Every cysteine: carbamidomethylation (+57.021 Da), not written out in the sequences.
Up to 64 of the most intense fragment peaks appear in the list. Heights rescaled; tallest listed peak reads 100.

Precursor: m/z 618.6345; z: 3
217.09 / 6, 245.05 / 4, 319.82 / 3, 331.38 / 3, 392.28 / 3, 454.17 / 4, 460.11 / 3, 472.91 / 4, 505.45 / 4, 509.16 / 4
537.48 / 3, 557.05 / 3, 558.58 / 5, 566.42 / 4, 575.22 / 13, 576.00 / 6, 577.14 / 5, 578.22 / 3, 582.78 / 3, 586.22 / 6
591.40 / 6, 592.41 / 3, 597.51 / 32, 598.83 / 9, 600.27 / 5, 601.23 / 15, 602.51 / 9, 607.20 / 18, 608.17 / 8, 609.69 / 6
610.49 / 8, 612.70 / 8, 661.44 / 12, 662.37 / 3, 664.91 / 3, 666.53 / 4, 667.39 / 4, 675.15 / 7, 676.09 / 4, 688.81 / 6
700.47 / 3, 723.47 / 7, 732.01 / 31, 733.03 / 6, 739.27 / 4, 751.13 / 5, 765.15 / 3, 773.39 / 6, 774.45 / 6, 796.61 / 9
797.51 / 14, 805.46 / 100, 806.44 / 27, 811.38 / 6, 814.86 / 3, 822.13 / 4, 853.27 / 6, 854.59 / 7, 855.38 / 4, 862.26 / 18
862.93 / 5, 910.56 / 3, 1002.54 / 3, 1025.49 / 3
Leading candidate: MLM[+15.9949]LRPADGNETAGAYK
Posterior probability: 90%
Alternatives: M[+15.9949]LMLRPADGNETAGAYK, probability 10%
Monoisotopic mass: 1852.8812 Da
Error: +0.3 ppm
Intensity explained: 47%
Organism: Ceratopteris richardii
Termini: one end was not made by the enzyme
Residues whose order the peaks leave open: P6-A7, G9-E11, T12-Y16
Peak assignments, assuming the first:
245.05,b(2)
392.28,b(3)
472.91,b(8)++
505.45,b(4)
575.22,y(16)+++
597.51,y(12)++
610.49,y(6)
661.44,b(5)
662.37,b(5) M+1
732.01,y(14)++
796.61,y(15)-H2O++
805.46,y(15)++
854.59,b(16)++
862.26,y(16)++
910.56,y(9)
1025.49,y(10)

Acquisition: The sample comes from Ceratopteris richardii. Experimental condition: run type: fraction series; material: frond extract; extract: native extract, size exclusion chromatography. The enzyme used for digestion was trypsin. Mass spectrometer used: Orbitrap Fusion. Fragment masses are of low resolution, good to about 0.5 m/z.